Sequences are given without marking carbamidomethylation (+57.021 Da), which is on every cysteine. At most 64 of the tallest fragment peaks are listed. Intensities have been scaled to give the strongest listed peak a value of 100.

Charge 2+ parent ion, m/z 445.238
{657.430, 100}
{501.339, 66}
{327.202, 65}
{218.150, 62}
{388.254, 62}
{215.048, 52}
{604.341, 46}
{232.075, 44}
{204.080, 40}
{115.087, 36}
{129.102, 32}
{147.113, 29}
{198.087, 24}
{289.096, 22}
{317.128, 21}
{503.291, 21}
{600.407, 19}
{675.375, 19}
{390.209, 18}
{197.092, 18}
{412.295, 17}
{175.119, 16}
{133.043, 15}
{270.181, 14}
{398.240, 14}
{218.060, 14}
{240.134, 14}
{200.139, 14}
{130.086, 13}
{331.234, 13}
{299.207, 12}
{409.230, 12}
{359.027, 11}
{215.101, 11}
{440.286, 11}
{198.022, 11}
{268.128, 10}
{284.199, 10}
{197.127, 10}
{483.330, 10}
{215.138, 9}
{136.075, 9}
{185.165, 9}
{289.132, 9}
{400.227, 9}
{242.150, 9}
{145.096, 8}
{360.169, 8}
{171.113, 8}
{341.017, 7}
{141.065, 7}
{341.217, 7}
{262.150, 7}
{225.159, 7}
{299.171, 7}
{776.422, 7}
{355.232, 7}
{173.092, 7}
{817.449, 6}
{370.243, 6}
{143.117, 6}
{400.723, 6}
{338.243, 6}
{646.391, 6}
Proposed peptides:
1) [Acetyl]-ATATLQSR - 0.90
PTMs: acetylation on the N-terminus; Calculated monoisotopic mass: 888.4665 Da; Matched intensity: 14%; Observed mass: 888.461 Da
Peaks accounted for:
y1 175.119
b2-H2O 197.092
b2 215.101
y2 262.150
b3-H2O 268.128
y3 390.209
y4 503.291
y5 604.341
y6 675.375
y7 776.422

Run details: Species sampled: Dreissena rostriformis bugensis. Conditions of this sample: material: digestive gland. Cleavage enzyme: trypsin. Recorded on Q Exactive HF-X.